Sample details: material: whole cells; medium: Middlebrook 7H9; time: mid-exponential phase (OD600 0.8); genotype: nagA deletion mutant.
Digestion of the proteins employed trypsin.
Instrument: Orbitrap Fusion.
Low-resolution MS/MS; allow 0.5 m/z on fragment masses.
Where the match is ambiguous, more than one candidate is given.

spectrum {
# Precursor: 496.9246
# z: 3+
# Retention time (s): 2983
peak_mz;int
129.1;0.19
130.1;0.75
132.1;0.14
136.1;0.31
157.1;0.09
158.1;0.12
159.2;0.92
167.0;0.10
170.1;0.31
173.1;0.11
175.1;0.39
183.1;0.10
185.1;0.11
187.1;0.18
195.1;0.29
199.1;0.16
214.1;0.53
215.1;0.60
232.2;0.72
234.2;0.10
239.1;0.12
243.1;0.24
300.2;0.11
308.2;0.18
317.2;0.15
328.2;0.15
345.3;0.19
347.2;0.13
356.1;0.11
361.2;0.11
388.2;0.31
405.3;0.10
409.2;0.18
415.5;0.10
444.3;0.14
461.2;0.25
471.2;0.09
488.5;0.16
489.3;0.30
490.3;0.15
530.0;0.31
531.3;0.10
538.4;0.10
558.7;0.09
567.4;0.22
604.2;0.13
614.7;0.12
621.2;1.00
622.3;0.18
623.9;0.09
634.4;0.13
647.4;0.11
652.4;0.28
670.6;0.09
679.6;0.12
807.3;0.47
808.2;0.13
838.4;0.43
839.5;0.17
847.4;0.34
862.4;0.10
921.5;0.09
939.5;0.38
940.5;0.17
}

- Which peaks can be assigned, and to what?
  175.1,y1 +R
317.2,y3 +AA
388.2,y4 +A
489.3,y5 +T
652.4,y6 +Y
838.4,y7 +W
939.5,y8 +T
567.4,y10++ +GH
623.9,y11++ +I
243.1,b2 +LE
157.1,y1-H2O
158.1,y1-NH3
300.2,y3-NH3
215.1,a2
328.2,a3
136.1,Y immonium
159.2,W immonium
839.5,y7 iso1
940.5,y8 iso1

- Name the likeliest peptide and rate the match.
  - LEIGHTWYTAAAR (0.99)